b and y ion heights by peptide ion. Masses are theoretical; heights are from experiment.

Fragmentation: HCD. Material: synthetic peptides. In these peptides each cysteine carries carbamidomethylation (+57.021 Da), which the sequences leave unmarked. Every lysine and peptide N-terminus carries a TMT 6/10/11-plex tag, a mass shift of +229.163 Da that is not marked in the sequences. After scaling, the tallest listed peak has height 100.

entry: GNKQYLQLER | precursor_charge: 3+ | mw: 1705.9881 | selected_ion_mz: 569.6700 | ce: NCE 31
ProductMz | Height [%] | annotation
175.119 | 92 | y1
443.779 | 17 | b4++
525.311 | 33 | b5++
581.853 | 33 | b6++
645.882 | 58 | b7++
702.424 | 33 | b8++
766.945 | 100 | b9++
END

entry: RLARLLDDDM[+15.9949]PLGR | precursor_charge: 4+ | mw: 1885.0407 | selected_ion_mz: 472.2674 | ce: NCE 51
ProductMz | Height [%] | annotation
175.119 | 100 | y1
193.639 | 8 | b1++
221.642 | 4 | y4++
232.140 | 30 | y2
242.836 | 11 | b4+++
345.224 | 36 | y3
356.568 | 18 | b7+++
363.750 | 10 | b4++
394.910 | 15 | b8+++
433.252 | 12 | b9+++
442.277 | 40 | y4
476.835 | 6 | b6++
534.348 | 15 | b7++
570.393 | 5 | b3
591.861 | 12 | b8++
649.375 | 13 | b9++
END

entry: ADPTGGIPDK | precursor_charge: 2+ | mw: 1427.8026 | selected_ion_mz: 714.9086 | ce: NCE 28
ProductMz | Height [%] | annotation
301.207 | 8 | b1
376.276 | 40 | y1
416.234 | 100 | b2
588.355 | 26 | y3
614.335 | 2 | b4
671.356 | 1 | b5
701.440 | 1 | y4
728.378 | 3 | b6
758.461 | 2 | y5
815.482 | 2 | y6
841.462 | 8 | b7
1013.583 | 23 | y8
1053.541 | 8 | b9
1128.610 | 1 | y9
END

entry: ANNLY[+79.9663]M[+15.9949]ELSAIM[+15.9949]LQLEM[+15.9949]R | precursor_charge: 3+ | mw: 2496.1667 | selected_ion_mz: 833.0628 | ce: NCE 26
ProductMz | Height [%] | annotation
175.119 | 15 | y1
322.154 | 33 | y2
415.250 | 4 | b2
451.197 | 60 | y3
476.733 | 23 | y7++
529.293 | 8 | b3
533.275 | 33 | y8++
564.281 | 73 | y4
568.794 | 8 | y9++
612.310 | 15 | y10++
642.377 | 44 | b4
668.852 | 10 | y11++
692.340 | 71 | y5
805.424 | 69 | y6
806.891 | 6 | y13++
885.407 | 81 | b5
952.459 | 100 | y7
1032.442 | 19 | b6
1065.543 | 52 | y8
1136.580 | 40 | y9
1161.485 | 73 | b7
1223.612 | 63 | y10
1274.569 | 40 | b8
1336.696 | 6 | y11
1361.601 | 10 | b9
1432.638 | 15 | b10
1545.722 | 15 | b11
END

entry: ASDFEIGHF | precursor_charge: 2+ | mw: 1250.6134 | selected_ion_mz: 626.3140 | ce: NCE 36
ProductMz | Height [%] | annotation
166.086 | 3 | y1
237.129 | 1 | y4++
301.207 | 10 | b1
303.145 | 27 | y2
360.167 | 11 | y3
388.239 | 3 | b2
473.251 | 3 | y4
503.266 | 51 | b3
650.335 | 27 | b4
779.377 | 100 | b5
892.461 | 24 | b6
949.483 | 45 | b7
END

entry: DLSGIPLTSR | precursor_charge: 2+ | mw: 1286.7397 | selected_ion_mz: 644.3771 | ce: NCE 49
ProductMz | Height [%] | annotation
175.119 | 49 | y1
262.151 | 13 | y2
345.197 | 85 | b1
363.199 | 8 | y3
372.224 | 2 | y7++
458.281 | 21 | b2
476.283 | 2 | y4
545.313 | 37 | b3
573.336 | 19 | y5
602.335 | 100 | b4
686.420 | 2 | y6
715.419 | 25 | b5
743.441 | 3 | y7
812.472 | 1 | b6
830.473 | 3 | y8
925.556 | 2 | b7
943.557 | 8 | y9
END

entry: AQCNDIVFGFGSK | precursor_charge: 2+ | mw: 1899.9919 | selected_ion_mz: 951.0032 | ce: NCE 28
ProductMz | Height [%] | annotation
301.207 | 28 | b1
376.276 | 27 | y1
429.266 | 21 | b2
463.308 | 14 | y2
520.329 | 40 | y3
589.297 | 14 | b3
667.398 | 17 | y4
703.339 | 11 | b4
724.419 | 55 | y5
818.366 | 100 | b5
871.488 | 60 | y6
931.451 | 44 | b6
970.556 | 42 | y7
1030.519 | 54 | b7
1083.640 | 61 | y8
1177.587 | 35 | b8
1198.667 | 7 | y9
1234.609 | 9 | b9
1312.710 | 8 | y10
1381.677 | 16 | b10
1438.699 | 8 | b11
1472.740 | 14 | y11
1600.799 | 11 | y12
END